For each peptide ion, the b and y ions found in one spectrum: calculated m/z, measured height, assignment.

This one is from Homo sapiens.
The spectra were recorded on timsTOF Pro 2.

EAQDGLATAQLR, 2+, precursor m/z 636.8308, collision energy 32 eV
288.203 = 2178 (y2)
329.146 = 6934 (b3)
416.262 = 2979 (y3)
444.173 = 2444 (b4)
487.299 = 4666 (y4)
501.194 = 2800 (b5)
588.346 = 5688 (y5)
614.278 = 2979 (b6)
659.383 = 10000 (y6)
685.315 = 2578 (b7)
772.468 = 3201 (y7)
786.363 = 4221 (b8)
829.489 = 5332 (y8)
857.400 = 2089 (b9)
944.516 = 4578 (y9)
985.458 = 978 (b10)
1072.575 = 1600 (y10)
1098.543 = 2000 (b11)

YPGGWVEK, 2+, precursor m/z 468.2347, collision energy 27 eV
261.123 = 2598 (b2)
276.155 = 2683 (y2)
375.224 = 1904 (y3)
561.246 = 1212 (b5)
561.303 = 1991 (y4)
618.325 = 4243 (y5)
660.314 = 952 (b6)
675.346 = 9829 (y6)
772.399 = 10000 (y7)
789.357 = 995 (b7)

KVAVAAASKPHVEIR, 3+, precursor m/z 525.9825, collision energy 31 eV
288.203 = 1271 (y2)
299.208 = 656 (b3)
327.190 = 853 (y5++)
375.716 = 1631 (y6++)
398.276 = 475 (b4)
417.246 = 812 (y3)
439.764 = 541 (y7++)
469.313 = 361 (b5)
483.280 = 869 (y8++)
516.314 = 1156 (y4)
518.799 = 885 (y9++)
540.350 = 901 (b6)
554.317 = 2262 (y10++)
589.836 = 4688 (y11++)
611.388 = 762 (b7)
639.370 = 812 (y12++)
644.872 = 418 (b13++)
653.373 = 1074 (y5)
674.888 = 5132 (y13++)
698.420 = 500 (b8)
724.423 = 1582 (y14++)
750.426 = 10000 (y6)
826.515 = 738 (b9)
878.521 = 1492 (y7)
965.553 = 795 (y8)
1036.590 = 1295 (y9)
1107.627 = 541 (y10)
1178.664 = 681 (y11)

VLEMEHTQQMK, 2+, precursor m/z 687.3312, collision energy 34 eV
213.160 = 5615 (b2)
342.202 = 1846 (b3)
406.212 = 6768 (y3)
473.243 = 4307 (b4)
534.270 = 2847 (y4)
602.285 = 3462 (b5)
635.318 = 10000 (y5)
739.344 = 3384 (b6)
772.377 = 5308 (y6)
840.392 = 3154 (b7)
901.420 = 2615 (y7)
968.451 = 2769 (b8)
1032.460 = 769 (y8)
1096.509 = 3462 (b9)
1161.503 = 3076 (y9)
1274.587 = 4077 (y10)

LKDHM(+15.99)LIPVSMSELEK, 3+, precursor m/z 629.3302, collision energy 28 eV
377.699 = 3872 (b6++)
389.239 = 3162 (y3)
434.241 = 4839 (b7++)
482.768 = 3162 (b8++)
510.258 = 10000 (y9++)
518.282 = 3872 (y4)
532.302 = 7485 (b9++)
575.818 = 2323 (b10++)
605.314 = 5034 (y5)
641.308 = 2773 (b5)
684.854 = 3225 (b12++)
736.355 = 2451 (y6)
754.392 = 3291 (b6)
823.387 = 4775 (y7)
867.476 = 7935 (b7)
886.950 = 2323 (y15++)
922.455 = 5034 (y8)
1019.508 = 2064 (y9)
1132.592 = 1420 (y10)
1150.629 = 2644 (b10)

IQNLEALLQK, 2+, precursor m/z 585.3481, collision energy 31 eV
242.150 = 2084 (b2)
275.171 = 1086 (y2)
356.193 = 1287 (b3)
388.255 = 3569 (y3)
469.277 = 1086 (b4)
501.340 = 687 (y4)
572.377 = 3660 (y5)
598.320 = 1730 (b5)
669.357 = 909 (b6)
701.419 = 3525 (y6)
782.441 = 1153 (b7)
814.503 = 5098 (y7)
895.525 = 975 (b8)
928.546 = 10000 (y8)
1023.583 = 244 (b9)
1056.605 = 687 (y9)

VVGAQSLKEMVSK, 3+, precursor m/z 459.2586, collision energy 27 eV
234.145 = 2157 (y2)
464.254 = 1635 (y4)
522.281 = 359 (b10++)
525.287 = 2778 (y9++)
542.293 = 327 (b6)
560.805 = 3464 (y10++)
589.316 = 10000 (y11++)
593.296 = 392 (y5)
638.850 = 3562 (y12++)
655.377 = 654 (b7)
721.391 = 4346 (y6)
834.475 = 1177 (y7)
921.507 = 1242 (y8)
1043.555 = 359 (b10)
1049.566 = 1274 (y9)

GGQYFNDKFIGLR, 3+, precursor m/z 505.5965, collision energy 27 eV
243.109 = 2456 (b3)
288.203 = 2324 (y2)
345.224 = 5571 (y3)
367.240 = 2106 (y6++)
406.172 = 2324 (b4)
458.309 = 4780 (y4)
481.775 = 5527 (y8++)
555.309 = 6357 (y9++)
605.377 = 6401 (y5)
636.840 = 10000 (y10++)
667.283 = 3201 (b6)
700.870 = 2412 (y11++)
733.472 = 1974 (y6)
782.310 = 2324 (b7)
848.499 = 1009 (y7)
962.542 = 3508 (y8)
1057.474 = 2896 (b9)
1109.610 = 3420 (y9)

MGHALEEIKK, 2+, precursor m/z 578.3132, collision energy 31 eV
275.208 = 2805 (y2)
326.128 = 4390 (b3)
388.292 = 2439 (y3)
397.165 = 10000 (b4)
510.249 = 5854 (b5)
517.334 = 4268 (y4)
639.292 = 1647 (b6)
646.377 = 2988 (y5)
759.461 = 3232 (y6)
768.334 = 3171 (b7)
830.498 = 6709 (y7)
881.419 = 3901 (b8)
967.557 = 3538 (y8)
1009.514 = 2012 (b9)
1024.579 = 3599 (y9)

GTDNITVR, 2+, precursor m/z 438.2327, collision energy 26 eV
274.187 = 1759 (y2)
375.235 = 9766 (y3)
388.146 = 1936 (b4)
488.319 = 5073 (y4)
501.230 = 1936 (b5)
602.362 = 5220 (y5)
701.346 = 2024 (b7)
717.389 = 10000 (y6)
818.437 = 1907 (y7)

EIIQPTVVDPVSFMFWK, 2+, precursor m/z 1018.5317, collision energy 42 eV
243.134 = 10000 (b2)
484.277 = 6528 (b4)
611.301 = 1945 (y4)
758.369 = 8750 (y5)
845.401 = 7778 (y6)
880.514 = 6528 (b8)
1041.523 = 5972 (y8)
1156.550 = 4861 (y9)
1552.787 = 4028 (y13)
1556.803 = 1528 (b14)

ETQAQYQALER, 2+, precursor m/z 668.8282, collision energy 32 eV
304.162 = 1771 (y2)
359.156 = 1081 (b3)
417.246 = 2133 (y3)
430.193 = 2343 (b4)
488.283 = 4834 (y4)
558.252 = 1321 (b5)
616.341 = 3665 (y5)
721.315 = 2433 (b6)
779.405 = 10000 (y6)
849.374 = 1111 (b7)
907.463 = 5854 (y7)
920.411 = 1501 (b8)
978.500 = 8018 (y8)
1033.495 = 961 (b9)
1106.559 = 1321 (y9)
1162.537 = 660 (b10)

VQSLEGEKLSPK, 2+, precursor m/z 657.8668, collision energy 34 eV
331.198 = 7080 (y3)
557.293 = 4719 (b5)
758.441 = 10000 (y7)
887.483 = 4045 (y8)
984.536 = 1124 (b9)
1071.568 = 1461 (b10)
1087.599 = 2585 (y10)

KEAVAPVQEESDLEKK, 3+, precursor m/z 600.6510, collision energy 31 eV
348.208 = 10000 (b7++)
428.250 = 990 (b4)
499.287 = 7822 (b5)
517.334 = 6929 (y4)
553.272 = 8516 (y9++)
596.340 = 7920 (b6)
651.333 = 9307 (y11++)
686.851 = 6831 (y12++)
695.409 = 9009 (b7)
698.851 = 6636 (b13++)
719.393 = 4851 (y6)
771.904 = 7822 (y14++)
823.467 = 4753 (b8)
836.425 = 4753 (y15++)
848.436 = 4060 (y7)
952.510 = 4653 (b9)
977.479 = 5444 (y8)
1105.537 = 3367 (y9)
1283.611 = 1188 (b12)